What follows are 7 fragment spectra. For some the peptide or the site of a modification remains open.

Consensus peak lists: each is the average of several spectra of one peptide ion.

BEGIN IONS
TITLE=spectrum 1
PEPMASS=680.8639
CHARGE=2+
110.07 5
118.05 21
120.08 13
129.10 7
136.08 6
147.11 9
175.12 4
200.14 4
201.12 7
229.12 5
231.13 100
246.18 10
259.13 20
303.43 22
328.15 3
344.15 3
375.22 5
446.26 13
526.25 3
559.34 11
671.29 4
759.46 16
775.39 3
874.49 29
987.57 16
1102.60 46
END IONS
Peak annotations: 118.05 [a1], 129.10 [y1-H2O], 147.11 [y1], 201.12 [int SI], 229.12 [int LD], 231.13 [a2], 246.18 [y2], 259.13 [b2], 344.15 [int DLD], 375.22 [y3], 446.26 [y4], 559.34 [y5], 671.29 [b6-H2O], 759.46 [y7], 874.49 [y8], 987.57 [y9], 1102.60 [y10]
Top hit: (cm)-SLDLDSIIAEVK, near certain
Elemental formula: C59H101N13O23
Cleavages seen: 9 of 11

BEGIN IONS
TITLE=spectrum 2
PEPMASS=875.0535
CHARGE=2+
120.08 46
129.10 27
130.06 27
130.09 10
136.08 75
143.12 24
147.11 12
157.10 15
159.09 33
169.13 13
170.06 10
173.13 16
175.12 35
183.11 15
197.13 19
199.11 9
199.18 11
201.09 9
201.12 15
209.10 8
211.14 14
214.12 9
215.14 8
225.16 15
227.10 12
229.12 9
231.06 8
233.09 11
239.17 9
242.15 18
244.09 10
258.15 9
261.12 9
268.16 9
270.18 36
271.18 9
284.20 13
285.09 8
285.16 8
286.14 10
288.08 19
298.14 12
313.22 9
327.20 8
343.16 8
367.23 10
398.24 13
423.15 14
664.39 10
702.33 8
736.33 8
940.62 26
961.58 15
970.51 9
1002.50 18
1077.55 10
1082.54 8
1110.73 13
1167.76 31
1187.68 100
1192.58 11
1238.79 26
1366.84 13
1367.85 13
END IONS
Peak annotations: 143.12 [a2], 270.18 [b3], 271.18 [b3 isotope], 940.62 [y9], 1110.73 [y11], 1167.76 [y12], 1238.79 [y13], 1366.84 [y15], 1367.85 [y15 isotope]
Top hit: VAVLGAAGGIGQALALLLK(me), very likely
Elemental formula: C81H145N21O21
Cleavages seen: 6 of 18
Organism: Escherichia coli

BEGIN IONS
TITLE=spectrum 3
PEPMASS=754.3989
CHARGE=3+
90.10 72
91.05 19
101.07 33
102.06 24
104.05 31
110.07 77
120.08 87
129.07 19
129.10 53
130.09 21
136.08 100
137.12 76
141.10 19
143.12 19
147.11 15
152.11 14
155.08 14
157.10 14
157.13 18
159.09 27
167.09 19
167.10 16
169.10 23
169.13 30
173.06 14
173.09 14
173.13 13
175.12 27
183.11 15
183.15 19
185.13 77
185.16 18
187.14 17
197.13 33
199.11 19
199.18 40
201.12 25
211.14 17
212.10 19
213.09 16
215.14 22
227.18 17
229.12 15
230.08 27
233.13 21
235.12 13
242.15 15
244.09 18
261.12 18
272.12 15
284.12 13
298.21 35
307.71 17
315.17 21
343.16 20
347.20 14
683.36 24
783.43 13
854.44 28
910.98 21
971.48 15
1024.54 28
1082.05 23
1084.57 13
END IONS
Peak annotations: 101.07 [imm Q], 102.06 [imm E], 104.05 [imm M], 185.13 [y1], 298.21 [y2], 683.36 [y12++], 783.43 [y7], 854.44 [y15++], 910.98 [y16++], 971.48 [y9], 1024.54 [y19++], 1084.57 [y10]
Top hit: VNGGLLVQDR(+10)DLGMVGAEELR(+10), very likely
Elemental formula: C82[13C]12H161N21[15N]8O32S
Cleavages seen: 9 of 20
Organism: Escherichia coli

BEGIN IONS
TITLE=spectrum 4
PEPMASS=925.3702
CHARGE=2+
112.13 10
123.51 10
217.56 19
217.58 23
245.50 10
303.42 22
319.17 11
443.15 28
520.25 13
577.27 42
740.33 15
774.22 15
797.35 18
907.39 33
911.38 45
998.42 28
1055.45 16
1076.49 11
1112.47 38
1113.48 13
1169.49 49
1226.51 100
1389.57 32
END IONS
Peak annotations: 319.17 [y3], 443.15 [b6-H2O], 520.25 [y6], 577.27 [y7], 740.33 [y8], 797.35 [y9], 911.38 [y11], 998.42 [y12], 1055.45 [y13], 1112.47 [y14], 1113.48 [y14 isotope], 1169.49 [y15], 1226.51 [y16], 1389.57 [y17]
Top hit: (cm)-GGSGGSYGGGGSGGGYGGGSGSR, near certain
Elemental formula: C71H104N26O33
Cleavages seen: 12 of 22

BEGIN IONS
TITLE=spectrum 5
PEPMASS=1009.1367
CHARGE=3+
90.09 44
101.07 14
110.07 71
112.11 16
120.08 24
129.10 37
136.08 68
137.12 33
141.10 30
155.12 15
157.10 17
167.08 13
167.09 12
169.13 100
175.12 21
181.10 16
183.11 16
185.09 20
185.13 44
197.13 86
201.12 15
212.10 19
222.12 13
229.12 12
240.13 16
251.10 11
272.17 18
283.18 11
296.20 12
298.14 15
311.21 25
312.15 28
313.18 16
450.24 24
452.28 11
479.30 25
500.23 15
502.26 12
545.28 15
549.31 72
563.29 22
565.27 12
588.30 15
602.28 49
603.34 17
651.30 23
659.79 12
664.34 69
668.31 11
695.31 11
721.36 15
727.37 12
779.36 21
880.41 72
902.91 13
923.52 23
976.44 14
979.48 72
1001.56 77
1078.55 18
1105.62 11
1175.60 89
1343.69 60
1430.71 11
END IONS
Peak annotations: 101.07 [imm Q], 110.07 [imm H], 136.08 [imm Y], 181.10 [b2-H2O]
Top hit: (ac)-VGDKDTGPNTGGMGAYSPAPVVTDDVHQR(ac), long shot; or VGDK(ac)DTGPNTGGMGAYSPAPVVTDDVHQR(ac), long shot

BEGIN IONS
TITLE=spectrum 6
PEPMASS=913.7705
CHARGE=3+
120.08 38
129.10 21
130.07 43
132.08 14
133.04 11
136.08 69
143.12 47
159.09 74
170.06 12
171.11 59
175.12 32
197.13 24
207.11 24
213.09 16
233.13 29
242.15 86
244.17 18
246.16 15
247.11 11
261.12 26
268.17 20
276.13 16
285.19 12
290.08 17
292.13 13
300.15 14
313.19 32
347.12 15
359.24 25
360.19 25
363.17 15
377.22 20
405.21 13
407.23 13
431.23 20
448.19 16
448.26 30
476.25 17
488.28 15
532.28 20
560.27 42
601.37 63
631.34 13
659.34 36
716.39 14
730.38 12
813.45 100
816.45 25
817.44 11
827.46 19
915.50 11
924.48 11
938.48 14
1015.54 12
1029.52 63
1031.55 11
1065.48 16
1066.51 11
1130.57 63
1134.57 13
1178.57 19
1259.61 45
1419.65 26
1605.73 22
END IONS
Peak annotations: 133.04 [imm C(cam)], 136.08 [imm Y], 143.12 [a2], 159.09 [imm W], 171.11 [b2], 175.12 [y1], 213.09 [int PD], 233.13 [int PY-CO], 242.15 [b3], 246.16 [y2], 261.12 [int PY], 290.08 [int C(cam)E], 300.15 [int ADL], 347.12 [int WC(cam)], 359.24 [y3], 377.22 [a4], 405.21 [b4], 407.23 [y7++], 448.26 [a5], 476.25 [b5], 488.28 [y4], 560.27 [int PYADL], 601.37 [y5], 659.34 [int PYADLV], 716.39 [y6], 813.45 [y7], 924.48 [y8-H2O], 1029.52 [y9], 1130.57 [y10], 1259.61 [y11], 1419.65 [y12], 1605.73 [y13]
Top hit: GLAYAPYADLVWC(cam)ETST(fo)PDLELAR, toss-up; or GLAYAPYADLVWC(cam)ETS(fo)TPDLELAR, toss-up
Organism: Escherichia coli

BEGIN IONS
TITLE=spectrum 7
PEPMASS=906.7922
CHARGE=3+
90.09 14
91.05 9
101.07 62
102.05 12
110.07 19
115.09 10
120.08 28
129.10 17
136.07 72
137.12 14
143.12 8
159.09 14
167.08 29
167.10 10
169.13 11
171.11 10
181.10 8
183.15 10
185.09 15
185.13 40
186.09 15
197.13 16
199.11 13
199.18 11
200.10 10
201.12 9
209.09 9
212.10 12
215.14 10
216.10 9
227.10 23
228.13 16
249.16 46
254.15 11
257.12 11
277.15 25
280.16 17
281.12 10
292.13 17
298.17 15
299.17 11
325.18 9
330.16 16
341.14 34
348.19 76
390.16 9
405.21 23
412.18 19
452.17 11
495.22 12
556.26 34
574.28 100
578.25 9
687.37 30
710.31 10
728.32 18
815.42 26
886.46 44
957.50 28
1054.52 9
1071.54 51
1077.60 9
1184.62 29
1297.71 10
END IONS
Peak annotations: 101.07 [imm Q], 102.05 [imm E], 136.07 [imm Y], 249.16 [a2], 277.15 [b2], 405.21 [b3], 728.32 [b6-NH3]
Top hit: LYQPQDATTNPSLILNAAQ(deam)IPEYR(cit), long shot; or LYQPQDATTNPSLILN(deam)AAQIPEYR(cit), long shot; or LYQPQ(deam)DATTNPSLILNAAQIPEYR(cit), long shot; or LYQPQDATTN(deam)PSLILNAAQIPEYR(cit), long shot

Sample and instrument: Organism(s): Escherichia coli. Which fragmentation method? HCD.